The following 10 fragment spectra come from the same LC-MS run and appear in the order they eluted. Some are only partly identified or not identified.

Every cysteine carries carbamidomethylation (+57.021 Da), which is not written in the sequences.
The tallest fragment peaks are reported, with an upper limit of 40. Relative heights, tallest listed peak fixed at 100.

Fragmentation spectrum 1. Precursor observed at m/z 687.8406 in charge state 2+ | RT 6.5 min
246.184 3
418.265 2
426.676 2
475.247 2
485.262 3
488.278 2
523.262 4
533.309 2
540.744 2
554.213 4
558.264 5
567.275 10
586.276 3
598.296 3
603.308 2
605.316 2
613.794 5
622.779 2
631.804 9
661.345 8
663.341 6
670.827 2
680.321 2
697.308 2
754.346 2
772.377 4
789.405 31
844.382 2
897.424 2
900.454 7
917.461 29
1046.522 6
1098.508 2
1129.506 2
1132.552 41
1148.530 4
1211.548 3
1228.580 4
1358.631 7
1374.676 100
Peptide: LESQQQENATVK
How sure: 99%
Calculated mass: 1373.6787 Da | Mass error: -8.7 ppm | Bond coverage: 8 of 11 | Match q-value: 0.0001
Peaks accounted for:
246.184 y2
418.265 y4
523.262 y9(2+)
558.264 y10-NH3(2+)
586.276 b5
622.779 y11-NH3(2+)
661.345 y6
697.308 b6-NH3
772.377 y7-NH3
789.405 y7
900.454 y8-NH3
917.461 y8
1129.506 b10
1132.552 y10
1211.548 b11-NH3
1228.580 b11
1374.676 precursor

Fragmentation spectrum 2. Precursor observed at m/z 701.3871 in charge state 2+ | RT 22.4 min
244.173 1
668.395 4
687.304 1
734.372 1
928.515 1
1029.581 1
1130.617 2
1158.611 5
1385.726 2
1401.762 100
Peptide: RADLIVPYTEPK
How sure: 90%
Calculated mass: 1400.7664 Da | Mass error: -4.8 ppm | Bond coverage: 4 of 11 | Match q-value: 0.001
Peaks accounted for:
734.372 y6
928.515 b8
1029.581 b9
1130.617 a10
1158.611 b10

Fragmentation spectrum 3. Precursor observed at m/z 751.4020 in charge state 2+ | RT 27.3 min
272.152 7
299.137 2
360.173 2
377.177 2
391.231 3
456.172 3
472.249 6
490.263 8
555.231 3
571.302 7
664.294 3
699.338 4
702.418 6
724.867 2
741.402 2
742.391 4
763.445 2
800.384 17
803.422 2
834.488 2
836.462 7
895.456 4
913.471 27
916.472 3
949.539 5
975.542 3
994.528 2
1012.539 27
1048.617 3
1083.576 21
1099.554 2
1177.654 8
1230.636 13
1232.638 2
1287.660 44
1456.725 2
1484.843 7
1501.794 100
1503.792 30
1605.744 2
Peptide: TLGFAVLTQGETHK
How sure: 99%
Calculated mass: 1500.7936 Da | Mass error: -2.8 ppm | Bond coverage: 7 of 13 | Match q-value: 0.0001
Peaks accounted for:
472.249 b5-H2O
490.263 b5
699.338 y6
702.418 b7
742.391 precursor-H2O(2+)
800.384 y7
895.456 y8-H2O
913.471 y8
994.528 y9-H2O
1012.539 y9
1083.576 y10
1099.554 b11-H2O
1230.636 y11
1287.660 y12
1501.794 precursor
Further peaks fit a co-eluting peptide: YYEVILVDPQHK/2 at m/z 752.39, with b3 456.172, y7 836.462, y8 949.539, y10 1177.654

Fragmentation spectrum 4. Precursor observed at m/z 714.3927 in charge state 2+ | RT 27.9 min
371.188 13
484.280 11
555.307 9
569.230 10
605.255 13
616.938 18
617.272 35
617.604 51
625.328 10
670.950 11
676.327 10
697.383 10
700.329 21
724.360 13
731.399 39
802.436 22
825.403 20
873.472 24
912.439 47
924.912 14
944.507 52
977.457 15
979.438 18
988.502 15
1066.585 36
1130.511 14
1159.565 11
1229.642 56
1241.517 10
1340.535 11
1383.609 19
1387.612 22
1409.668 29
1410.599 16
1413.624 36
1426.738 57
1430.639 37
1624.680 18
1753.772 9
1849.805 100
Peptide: EIAGIAAAPTLSSAR
How sure: 90%
Calculated mass: 1426.7780 Da | Mass error: -5.0 ppm | Bond coverage: 5 of 14 | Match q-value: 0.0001
Peaks accounted for:
371.188 b4
555.307 b6
697.383 b8
731.399 y7
802.436 y8
873.472 y9
944.507 y10

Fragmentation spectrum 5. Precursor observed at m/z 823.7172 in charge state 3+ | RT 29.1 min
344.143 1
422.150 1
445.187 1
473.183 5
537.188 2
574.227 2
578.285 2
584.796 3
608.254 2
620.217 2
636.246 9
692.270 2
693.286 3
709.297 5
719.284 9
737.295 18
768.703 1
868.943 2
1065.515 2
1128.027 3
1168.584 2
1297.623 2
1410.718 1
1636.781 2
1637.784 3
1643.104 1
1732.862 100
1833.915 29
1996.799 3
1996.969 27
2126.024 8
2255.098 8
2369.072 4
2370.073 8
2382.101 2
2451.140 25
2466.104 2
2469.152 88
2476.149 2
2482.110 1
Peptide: VDEEYTPPQIEPFQQNEHLR
How sure: 90%
Calculated mass: 2468.1608 Da | Mass error: -12.6 ppm | Bond coverage: 9 of 19 | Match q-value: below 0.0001
Peaks accounted for:
344.143 b3
445.187 a4
473.183 b4
584.796 y9(2+)
608.254 a5
636.246 b5
709.297 a6
719.284 b6-H2O
737.295 b6
1128.027 y18(2+)
1168.584 y9
1297.623 y10
1410.718 y11
1732.862 y14
1833.915 y15
1996.969 y16
2126.024 y17
2255.098 y18
2370.073 y19
2469.152 precursor

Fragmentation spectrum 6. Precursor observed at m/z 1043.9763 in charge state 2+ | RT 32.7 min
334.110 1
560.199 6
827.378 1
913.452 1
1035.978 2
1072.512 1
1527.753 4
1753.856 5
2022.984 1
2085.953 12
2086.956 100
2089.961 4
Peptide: M(+15.99)DAPEPTGTTLYEDIYVR
How sure: 60%
Lower-ranked matches: something unlisted - 40%
Peaks accounted for:
334.110 b3
560.199 b5
1527.753 y13
1753.856 y15
2086.956 precursor

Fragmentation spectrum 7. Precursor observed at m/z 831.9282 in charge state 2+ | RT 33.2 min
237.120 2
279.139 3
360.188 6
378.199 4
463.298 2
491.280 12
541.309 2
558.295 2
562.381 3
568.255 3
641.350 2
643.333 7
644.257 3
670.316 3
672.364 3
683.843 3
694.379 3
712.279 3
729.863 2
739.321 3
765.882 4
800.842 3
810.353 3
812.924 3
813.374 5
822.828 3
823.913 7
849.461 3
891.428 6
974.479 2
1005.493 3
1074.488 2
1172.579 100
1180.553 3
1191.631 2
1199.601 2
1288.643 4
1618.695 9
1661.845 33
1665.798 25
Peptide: YTLLPPSGSVMAPAMK
How sure: 60%
Lower-ranked matches: something unlisted - 40%
Peaks accounted for:
237.120 a2
360.188 b3-H2O
378.199 b3
491.280 b4
643.333 y13(2+)
891.428 y9
1172.579 y12
1199.601 b12-H2O

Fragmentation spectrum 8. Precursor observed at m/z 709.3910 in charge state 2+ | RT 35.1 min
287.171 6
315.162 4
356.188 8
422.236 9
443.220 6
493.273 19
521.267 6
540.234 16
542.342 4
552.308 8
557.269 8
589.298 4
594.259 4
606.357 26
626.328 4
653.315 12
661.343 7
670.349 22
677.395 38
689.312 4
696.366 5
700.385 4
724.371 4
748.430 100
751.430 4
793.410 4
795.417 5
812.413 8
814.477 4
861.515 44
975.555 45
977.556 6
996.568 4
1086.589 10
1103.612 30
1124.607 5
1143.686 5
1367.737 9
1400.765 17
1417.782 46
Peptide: SGGLQNLAALAQFK
How sure: 99%
Calculated mass: 1416.7725 Da | Mass error: -3.6 ppm | Bond coverage: 9 of 13 | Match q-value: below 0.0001
Peaks accounted for:
287.171 a4
315.162 b4
356.188 int(LQN)
422.236 y3
443.220 b5
493.273 y4
540.234 b6-NH3
552.308 y10(2+)
557.269 b6
606.357 y5
653.315 b7-NH3
670.349 b7
677.395 y6
700.385 precursor-H2O(2+)
724.371 b8-NH3
748.430 y7
812.413 b9
861.515 y8
975.555 y9
1086.589 y10-NH3
1103.612 y10
1124.607 b12

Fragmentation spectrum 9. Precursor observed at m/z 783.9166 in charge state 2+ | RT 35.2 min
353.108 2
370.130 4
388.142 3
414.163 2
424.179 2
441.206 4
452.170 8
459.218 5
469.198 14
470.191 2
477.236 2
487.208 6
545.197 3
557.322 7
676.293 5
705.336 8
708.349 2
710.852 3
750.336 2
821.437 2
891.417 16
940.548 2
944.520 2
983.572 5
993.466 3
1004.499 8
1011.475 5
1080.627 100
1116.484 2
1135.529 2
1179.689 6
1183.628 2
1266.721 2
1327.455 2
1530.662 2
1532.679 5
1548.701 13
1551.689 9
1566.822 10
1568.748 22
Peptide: GNESVPPDAVDLILK
How sure: 90%
Calculated mass: 1565.8301 Da | Mass error: -7.3 ppm | Bond coverage: 4 of 14 | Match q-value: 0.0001
Peaks accounted for:
370.130 b4-H2O
388.142 b4
459.218 a5
469.198 b5-H2O
470.191 b5-NH3
487.208 b5
983.572 y9
1080.627 y10
1179.689 y11
1266.721 y12
1566.822 precursor

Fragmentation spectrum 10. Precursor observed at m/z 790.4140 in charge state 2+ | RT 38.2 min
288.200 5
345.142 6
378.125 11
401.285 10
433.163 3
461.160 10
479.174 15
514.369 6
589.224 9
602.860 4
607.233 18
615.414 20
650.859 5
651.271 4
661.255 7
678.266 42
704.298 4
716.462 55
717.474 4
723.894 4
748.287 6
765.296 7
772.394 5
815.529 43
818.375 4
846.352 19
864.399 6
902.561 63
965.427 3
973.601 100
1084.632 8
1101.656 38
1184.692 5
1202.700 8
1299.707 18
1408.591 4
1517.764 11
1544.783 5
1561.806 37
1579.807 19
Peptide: DFDTQASVTTLLLR
How sure: 99%
Calculated mass: 1578.8253 Da | Mass error: -7.5 ppm | Bond coverage: 10 of 13 | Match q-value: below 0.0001
Peaks accounted for:
288.200 y2
378.125 b3
401.285 y3
461.160 b4-H2O
479.174 b4
514.369 y4
589.224 b5-H2O
607.233 b5
615.414 y5
650.859 y12-NH3(2+)
678.266 b6
716.462 y6
723.894 y13-H2O(2+)
765.296 b7
815.529 y7
846.352 b8-H2O
902.561 y8
965.427 b9
973.601 y9
1084.632 y10-NH3
1101.656 y10
1184.692 y11-H2O
1202.700 y11
1299.707 y12-H2O

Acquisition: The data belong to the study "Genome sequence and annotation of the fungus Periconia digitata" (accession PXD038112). Sample: Periconia digitata. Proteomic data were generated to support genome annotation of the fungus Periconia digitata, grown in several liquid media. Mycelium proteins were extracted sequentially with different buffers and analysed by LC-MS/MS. Sample details: strain: Y3 (CNCM I-4278); material: mycelium. The proteins had been digested by trypsin. Analysis was carried out on timsTOF Pro.